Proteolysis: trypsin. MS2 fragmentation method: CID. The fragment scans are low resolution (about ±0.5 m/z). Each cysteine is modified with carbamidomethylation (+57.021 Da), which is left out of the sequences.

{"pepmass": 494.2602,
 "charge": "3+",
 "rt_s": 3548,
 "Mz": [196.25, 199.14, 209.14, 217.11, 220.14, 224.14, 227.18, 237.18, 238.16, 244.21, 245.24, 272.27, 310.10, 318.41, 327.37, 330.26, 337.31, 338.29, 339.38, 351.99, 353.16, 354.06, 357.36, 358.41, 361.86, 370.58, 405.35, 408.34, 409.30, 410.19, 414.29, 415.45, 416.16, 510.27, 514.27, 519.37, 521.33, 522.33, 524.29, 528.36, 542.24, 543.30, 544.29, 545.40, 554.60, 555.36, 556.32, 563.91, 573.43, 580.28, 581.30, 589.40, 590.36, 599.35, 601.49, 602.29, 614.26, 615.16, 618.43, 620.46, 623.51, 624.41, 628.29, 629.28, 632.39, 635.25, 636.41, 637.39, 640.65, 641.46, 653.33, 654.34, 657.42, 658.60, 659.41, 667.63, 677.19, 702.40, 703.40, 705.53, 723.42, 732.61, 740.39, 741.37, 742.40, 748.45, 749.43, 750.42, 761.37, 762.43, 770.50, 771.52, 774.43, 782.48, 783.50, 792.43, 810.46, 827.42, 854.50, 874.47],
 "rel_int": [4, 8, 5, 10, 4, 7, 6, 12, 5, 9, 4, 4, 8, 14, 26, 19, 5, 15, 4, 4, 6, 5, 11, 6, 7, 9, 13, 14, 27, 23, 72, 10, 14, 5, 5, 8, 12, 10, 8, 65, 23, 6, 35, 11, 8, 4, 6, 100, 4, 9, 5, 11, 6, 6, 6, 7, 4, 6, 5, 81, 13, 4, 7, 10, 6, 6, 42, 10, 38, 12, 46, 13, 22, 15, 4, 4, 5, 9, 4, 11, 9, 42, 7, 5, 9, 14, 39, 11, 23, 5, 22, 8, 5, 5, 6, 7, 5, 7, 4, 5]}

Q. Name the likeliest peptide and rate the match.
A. QLIAIDSSPTHGNK [probable, 90%]

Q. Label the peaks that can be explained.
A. 327.37 -> y6++ or a3+, 338.29 -> b3-NH3+, 409.30 -> b4-NH3+, 414.29 -> y8++, 521.33 -> b5-H2O+, 528.36 -> y10++, 556.32 -> y5+, 563.91 -> y11++, 620.46 -> y12++, 636.41 -> b6-H2O+ or y6-NH3+, 653.33 -> y6+, 723.42 -> b7-H2O+ or y7-NH3+, 740.39 -> y7+, 827.42 -> y8+

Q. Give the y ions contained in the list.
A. y5, y6, y7, y8, y10, y11 and y12.

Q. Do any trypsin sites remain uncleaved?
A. None were missed.

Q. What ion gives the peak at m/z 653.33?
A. The peak at m/z 653.33 is assigned to y6+, which represents the last 6 residues (PTHGNK), charge 1+.

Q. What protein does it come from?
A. Succinyl-diaminopimelate desuccinylase (B9G79_17645, A0A1Z3NCR9, Bdellovibrio bacteriovorus), residues 9 to 22.